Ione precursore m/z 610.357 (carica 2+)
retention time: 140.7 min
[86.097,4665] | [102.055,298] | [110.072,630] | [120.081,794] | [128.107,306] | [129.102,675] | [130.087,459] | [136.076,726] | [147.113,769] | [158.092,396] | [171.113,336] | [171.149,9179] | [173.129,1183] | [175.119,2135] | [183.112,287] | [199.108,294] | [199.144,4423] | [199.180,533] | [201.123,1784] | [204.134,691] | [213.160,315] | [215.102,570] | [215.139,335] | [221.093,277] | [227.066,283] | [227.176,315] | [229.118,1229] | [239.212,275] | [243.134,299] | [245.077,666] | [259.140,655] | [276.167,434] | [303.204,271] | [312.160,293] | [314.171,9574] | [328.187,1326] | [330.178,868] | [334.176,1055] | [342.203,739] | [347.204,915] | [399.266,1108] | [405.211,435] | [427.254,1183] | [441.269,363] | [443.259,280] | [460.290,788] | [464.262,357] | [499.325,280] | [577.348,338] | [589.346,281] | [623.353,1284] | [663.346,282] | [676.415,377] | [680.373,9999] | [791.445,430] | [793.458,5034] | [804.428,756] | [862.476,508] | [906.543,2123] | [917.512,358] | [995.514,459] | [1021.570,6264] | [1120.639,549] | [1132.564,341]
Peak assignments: 175.12 (y1) | 276.17 (y2) | 347.20 (y3) | 460.29 (y4) | 623.35 (y5) | 680.37 (y6) | 793.46 (y7) | 906.54 (y8) | 1021.57 (y9) | 1120.64 (y10) | 199.14 (b2) | 314.17 (b3) | 427.25 (b4) | 158.09 (y1-NH3) | 259.14 (y2-NH3) | 330.18 (y3-NH3) | 443.26 (y4-NH3) | 663.35 (y6-NH3) | 171.15 (a2) | 171.11 (int(IG)) | 199.18 (int(LI-CO)) | 201.12 (int(DL-CO)) | 215.10 (int(VD)) | 221.09 (int(GY)) | 227.18 (int(LI)) | 229.12 (int(DL)) | 328.19 (int(VDL)) | 334.18 (int(IGY)) | 342.20 (int(DLI)) | 405.21 (int(GYIA)) | 441.27 (int(VDLI)) | 86.10 (L/I immonium) | 136.08 (Y immonium)
Ranking:
- VVDLIGYIATR (prob. 99%)
Mods: none | Monoisotopic mass: 1218.6972 Da | Share of listed intensity explained: 83% | Bonds covered: 10 of 10 | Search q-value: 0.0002 | Precursor neutral mass: 1218.699 Da

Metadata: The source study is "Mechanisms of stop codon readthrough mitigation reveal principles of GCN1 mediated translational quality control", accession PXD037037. The study's record names Caenorhabditis elegans and Homo sapiens. The sample was digested using trypsin. Tandem mass spectra were obtained on Q Exactive HF by means of HCD fragmentation.